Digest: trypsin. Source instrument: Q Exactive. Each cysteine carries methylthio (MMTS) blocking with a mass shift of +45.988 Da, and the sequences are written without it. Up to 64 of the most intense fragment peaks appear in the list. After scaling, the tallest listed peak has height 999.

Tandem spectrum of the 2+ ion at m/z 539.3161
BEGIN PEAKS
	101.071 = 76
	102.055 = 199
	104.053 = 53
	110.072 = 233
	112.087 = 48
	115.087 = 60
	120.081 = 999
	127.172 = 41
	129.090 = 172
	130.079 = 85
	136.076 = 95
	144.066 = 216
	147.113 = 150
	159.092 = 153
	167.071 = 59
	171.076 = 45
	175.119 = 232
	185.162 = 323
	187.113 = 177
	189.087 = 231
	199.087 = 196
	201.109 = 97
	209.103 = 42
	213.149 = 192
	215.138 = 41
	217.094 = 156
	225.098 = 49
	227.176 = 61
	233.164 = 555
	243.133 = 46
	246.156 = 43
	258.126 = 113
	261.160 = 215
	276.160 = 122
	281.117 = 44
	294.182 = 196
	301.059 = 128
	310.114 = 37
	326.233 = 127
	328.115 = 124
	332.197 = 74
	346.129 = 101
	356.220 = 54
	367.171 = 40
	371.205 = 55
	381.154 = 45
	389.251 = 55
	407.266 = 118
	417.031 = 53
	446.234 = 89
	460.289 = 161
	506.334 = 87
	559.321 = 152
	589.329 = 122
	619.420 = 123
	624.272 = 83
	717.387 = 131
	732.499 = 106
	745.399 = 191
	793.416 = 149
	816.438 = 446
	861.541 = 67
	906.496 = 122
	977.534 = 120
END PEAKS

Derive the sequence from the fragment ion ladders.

The neutral mass calculated from the precursor m/z 539.3161 and charge 2+ is 1076.618 Da.

y ions, from the C-terminus, starting at water plus a proton (19.018):
y1 147.113: +128.095 = K
y2 294.182: +147.069 = F
y3 407.266: +113.084 = L/I
y4 506.334: +99.068 = V
y5 619.420: +113.086 = L/I
y6 732.499: +113.079 = L/I
y7 861.541: +129.042 = E
MH+ - last y ion: 216.08 = a mass that would fit D + T, or E + S

Reading, N- to C-terminus: <gap 216.08>ELLVLFK (unresolved stretches are given as masses). Mass does not tell L from I, so L stands for either.

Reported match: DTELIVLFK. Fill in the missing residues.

216.08 = DT (calculated 216.075)
Its calculated mass is 1076.612 Da, and the precursor gives 1076.618.

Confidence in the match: highly likely
Ion assignments:
| m/z | ion |
|---|---|
| 102.055 | imm E |
| 120.081 | imm F |
| 147.113 | y1 |
| 189.087 | a2 |
| 294.182 | y2 |
| 328.115 | b3-H2O |
| 346.129 | b3 |
| 356.220 | internal ELI |
| 407.266 | y3 |
| 506.334 | y4 |
| 619.420 | y5 |
| 732.499 | y6 |
| 861.541 | y7 |